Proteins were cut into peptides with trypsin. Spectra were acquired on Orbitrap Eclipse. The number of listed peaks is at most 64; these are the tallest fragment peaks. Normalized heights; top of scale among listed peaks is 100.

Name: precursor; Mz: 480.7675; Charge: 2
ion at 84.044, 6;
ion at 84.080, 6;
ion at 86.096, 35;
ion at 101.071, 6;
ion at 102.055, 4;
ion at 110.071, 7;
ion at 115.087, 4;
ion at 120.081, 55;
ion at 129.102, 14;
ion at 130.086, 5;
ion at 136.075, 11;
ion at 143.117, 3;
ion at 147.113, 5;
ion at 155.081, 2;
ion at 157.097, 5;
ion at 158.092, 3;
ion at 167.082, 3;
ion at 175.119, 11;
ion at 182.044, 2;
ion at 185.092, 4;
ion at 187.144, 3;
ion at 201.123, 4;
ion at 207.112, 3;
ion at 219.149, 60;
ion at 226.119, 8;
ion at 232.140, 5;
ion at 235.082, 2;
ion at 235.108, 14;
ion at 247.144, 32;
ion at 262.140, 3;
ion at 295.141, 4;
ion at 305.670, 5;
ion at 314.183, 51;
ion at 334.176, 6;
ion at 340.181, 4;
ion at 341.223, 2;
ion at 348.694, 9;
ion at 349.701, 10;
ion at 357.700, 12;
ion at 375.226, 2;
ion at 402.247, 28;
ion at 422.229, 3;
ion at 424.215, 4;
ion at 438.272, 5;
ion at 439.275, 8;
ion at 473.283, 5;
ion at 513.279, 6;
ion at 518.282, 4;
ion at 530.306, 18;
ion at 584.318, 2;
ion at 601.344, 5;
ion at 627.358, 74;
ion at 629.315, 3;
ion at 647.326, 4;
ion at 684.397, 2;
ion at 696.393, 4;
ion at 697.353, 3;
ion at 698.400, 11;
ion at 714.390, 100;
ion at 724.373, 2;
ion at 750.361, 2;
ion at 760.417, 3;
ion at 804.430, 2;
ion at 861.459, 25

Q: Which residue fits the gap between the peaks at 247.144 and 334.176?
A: The spacing of 87.032 matches serine (S), whose residue mass is 87.032.

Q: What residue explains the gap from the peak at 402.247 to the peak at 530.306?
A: Spacing 128.059 -> glutamine (Q), residue mass 128.059.

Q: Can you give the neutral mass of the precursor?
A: Neutral mass: 959.520 Da; formula: (m/z − 1.00728) × 2.

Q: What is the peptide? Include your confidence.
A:
#1 VFSPQGLGR - 0.99

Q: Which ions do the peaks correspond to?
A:
mz,ion
84.044,Q-NH3 immonium
86.096,L/I immonium
101.071,Q immonium
120.081,F immonium
157.097,int SP-CO
158.092,y1-NH3
167.082,int SP-H2O
175.119,y1
185.092,int SP
207.112,int FS-CO
219.149,a2
226.119,int PQ
232.140,y2
235.108,int FS
247.144,b2
305.670,y6-NH3++
314.183,y6++
334.176,b3
348.694,y7-H2O++
357.700,y7++
402.247,y4
422.229,y8-H2O++
513.279,y5-NH3
530.306,y5
627.358,y6
714.390,y7
861.459,y8

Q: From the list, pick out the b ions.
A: b2 and b3.